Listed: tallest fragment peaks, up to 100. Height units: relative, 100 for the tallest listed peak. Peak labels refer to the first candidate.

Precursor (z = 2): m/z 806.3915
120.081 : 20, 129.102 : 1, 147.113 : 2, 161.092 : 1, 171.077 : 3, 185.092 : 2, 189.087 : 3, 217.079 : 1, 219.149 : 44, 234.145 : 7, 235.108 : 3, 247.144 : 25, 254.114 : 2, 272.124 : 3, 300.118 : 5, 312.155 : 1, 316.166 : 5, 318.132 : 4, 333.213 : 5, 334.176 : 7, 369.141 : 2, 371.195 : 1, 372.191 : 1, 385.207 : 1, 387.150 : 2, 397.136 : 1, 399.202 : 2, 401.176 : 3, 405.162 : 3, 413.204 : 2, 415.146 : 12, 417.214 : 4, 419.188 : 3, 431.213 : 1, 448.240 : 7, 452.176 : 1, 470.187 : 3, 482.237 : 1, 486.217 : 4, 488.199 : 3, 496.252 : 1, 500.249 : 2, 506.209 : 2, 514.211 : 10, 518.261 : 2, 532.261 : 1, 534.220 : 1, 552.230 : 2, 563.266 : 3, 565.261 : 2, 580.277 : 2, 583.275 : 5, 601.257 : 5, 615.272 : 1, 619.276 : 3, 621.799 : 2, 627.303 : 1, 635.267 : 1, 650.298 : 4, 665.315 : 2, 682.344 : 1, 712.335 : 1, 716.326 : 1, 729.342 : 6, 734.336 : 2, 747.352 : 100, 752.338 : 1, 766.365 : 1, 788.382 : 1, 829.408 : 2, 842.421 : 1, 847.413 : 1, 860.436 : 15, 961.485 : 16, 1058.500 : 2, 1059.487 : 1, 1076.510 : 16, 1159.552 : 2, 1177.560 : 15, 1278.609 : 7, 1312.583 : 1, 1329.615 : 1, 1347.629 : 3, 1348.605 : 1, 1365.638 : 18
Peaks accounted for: {"y1": 147.113, "y2": 234.145, "y3": 333.213, "y4": 448.240, "y5": 563.266, "y6": 650.298, "y7": 747.352, "y8": 860.436, "y9": 961.485, "y10": 1076.510, "y11": 1177.560, "y12": 1278.609, "y13": 1365.638, "b2": 247.144, "b3": 334.176, "y1-18": 129.102, "y4-17": 431.213, "y7-18": 729.342, "y8-18": 842.421, "y10-18": 1058.500, "y10-17": 1059.487, "y11-18": 1159.552, "y11-18(2+)": 580.277, "y13-18": 1347.629, "y13-17": 1348.605, "b3-18": 316.166, "b4-18": 417.214, "b5-18": 518.261, "b7-18": 734.336, "b8-18": 847.413, "a2": 219.149, "int. ST-28": 161.092, "int. ST-18": 171.077, "int. PS": 185.092, "int. ST": 189.087, "int. FS": 235.108, "int. PSD": 300.118, "int. TTD": 318.132, "int. STTD": 405.162, "int. LPSD": 413.204, "int. PSDD": 415.146, "int. PSDDV": 514.211, "imm F": 120.081}
Top hit: VFSTTDTLPSDDVSK
Match confidence: confident
Also possible: none close
PTMs: none | Chemical formula: C69H110N16O28 | Theoretical neutral mass: 1610.7675 Da | Mass error: +0.6 ppm | Intensity explained: 83% | Bonds covered: 13 of 14 | Stretches of unproven order: V1-F2

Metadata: Experimental condition: run type: standard. Ion dissociation was performed by HCD. No biological sample was used; the peptides were synthesised.